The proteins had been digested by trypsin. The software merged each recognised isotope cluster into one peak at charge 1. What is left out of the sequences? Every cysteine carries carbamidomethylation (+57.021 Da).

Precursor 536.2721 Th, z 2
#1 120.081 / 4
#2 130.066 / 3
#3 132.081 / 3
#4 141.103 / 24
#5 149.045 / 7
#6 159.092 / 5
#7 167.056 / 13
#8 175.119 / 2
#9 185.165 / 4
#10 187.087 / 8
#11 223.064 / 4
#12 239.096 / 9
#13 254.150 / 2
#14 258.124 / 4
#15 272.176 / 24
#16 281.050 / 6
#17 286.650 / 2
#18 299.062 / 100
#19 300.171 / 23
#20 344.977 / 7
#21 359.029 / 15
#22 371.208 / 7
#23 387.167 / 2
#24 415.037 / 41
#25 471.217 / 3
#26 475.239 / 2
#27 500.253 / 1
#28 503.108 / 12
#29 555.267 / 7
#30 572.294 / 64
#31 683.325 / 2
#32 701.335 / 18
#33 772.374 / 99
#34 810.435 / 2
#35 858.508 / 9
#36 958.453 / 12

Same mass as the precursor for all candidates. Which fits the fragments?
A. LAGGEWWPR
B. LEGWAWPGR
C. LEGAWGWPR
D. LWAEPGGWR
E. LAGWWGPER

Choice D, LWAEPGGWR. How many b and y ions does each candidate match? 3 for A, 3 for B, 4 for C, 10 for D and 2 for E.

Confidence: secure
Peak identities:
| m/z | ion |
|---|---|
| 159.092 | immonium W |
| 175.119 | y_1 |
| 258.124 | int(WA) |
| 272.176 | a_2 |
| 286.650 | y_5^2 |
| 300.171 | b_2 |
| 371.208 | b_3 |
| 387.167 | int(WAE) |
| 471.217 | y_8-17^2 |
| 475.239 | y_4 |
| 500.253 | b_4 |
| 555.267 | y_5-17 |
| 572.294 | y_5 |
| 683.325 | y_6-18 |
| 701.335 | y_6 |
| 772.374 | y_7 |
| 958.453 | y_8 |